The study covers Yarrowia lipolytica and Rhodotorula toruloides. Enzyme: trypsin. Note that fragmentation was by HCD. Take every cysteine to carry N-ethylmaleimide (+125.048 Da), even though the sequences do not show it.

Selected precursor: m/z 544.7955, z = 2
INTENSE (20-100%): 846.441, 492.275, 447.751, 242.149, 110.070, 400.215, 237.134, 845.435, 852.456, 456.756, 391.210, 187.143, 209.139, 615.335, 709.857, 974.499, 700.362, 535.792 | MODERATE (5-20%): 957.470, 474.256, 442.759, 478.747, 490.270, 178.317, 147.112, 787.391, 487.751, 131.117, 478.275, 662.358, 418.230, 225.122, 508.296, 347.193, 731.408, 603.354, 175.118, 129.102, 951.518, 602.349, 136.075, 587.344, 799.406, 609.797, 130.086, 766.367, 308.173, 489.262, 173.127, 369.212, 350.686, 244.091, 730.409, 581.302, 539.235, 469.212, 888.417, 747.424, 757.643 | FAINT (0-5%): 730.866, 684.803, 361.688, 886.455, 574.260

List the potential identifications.
HVLQHPSLAS
Chance of being right: 0.99
Other candidates: none

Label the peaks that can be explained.
y5 = 474.256 | y8 = 852.456 | y9 = 951.518 | b2 = 237.134 | b4 = 478.275 | b5 = 615.335 | b5++ = 308.173 | b7++ = 400.215 | b8++ = 456.756 | b9++ = 492.275 | b7-H2O++ = 391.210 | b8-H2O++ = 447.751 | a2 = 209.139 | a5 = 587.344 | parent-H2O++ = 535.792 | PSLA internal = 369.212 | imm H = 110.070